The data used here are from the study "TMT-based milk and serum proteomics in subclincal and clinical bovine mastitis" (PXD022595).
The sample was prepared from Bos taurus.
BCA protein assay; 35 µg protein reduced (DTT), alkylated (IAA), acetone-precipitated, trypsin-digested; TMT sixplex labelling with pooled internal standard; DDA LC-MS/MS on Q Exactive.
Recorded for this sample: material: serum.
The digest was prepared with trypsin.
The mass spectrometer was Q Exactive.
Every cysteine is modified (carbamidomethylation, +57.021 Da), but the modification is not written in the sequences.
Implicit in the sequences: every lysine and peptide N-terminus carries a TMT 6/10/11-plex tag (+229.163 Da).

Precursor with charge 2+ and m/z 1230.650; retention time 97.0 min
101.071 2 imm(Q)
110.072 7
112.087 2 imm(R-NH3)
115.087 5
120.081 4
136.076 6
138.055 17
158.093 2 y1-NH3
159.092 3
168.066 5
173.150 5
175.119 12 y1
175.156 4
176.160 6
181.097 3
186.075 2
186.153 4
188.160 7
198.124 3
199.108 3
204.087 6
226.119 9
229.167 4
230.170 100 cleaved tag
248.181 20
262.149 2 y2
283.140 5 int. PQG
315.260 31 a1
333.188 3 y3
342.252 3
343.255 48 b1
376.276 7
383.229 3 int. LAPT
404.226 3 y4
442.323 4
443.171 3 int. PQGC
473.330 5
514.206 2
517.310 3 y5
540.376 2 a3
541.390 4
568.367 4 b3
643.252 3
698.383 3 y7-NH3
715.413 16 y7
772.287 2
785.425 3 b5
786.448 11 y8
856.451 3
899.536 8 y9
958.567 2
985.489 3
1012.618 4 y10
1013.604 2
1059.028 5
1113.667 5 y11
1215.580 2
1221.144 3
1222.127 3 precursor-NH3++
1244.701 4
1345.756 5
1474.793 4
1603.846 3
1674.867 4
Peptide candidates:
1) LPQGCGEQTM[+15.9949]TLLAPTLAASR (99%)
Monoisotopic mass: 2459.2715 Da
Bonds covered: 13 of 20
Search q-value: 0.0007
Protein's organism: Bos taurus
Residues the ladder does not order: P2-Q3, G4-C5, G6-M10, P15-T16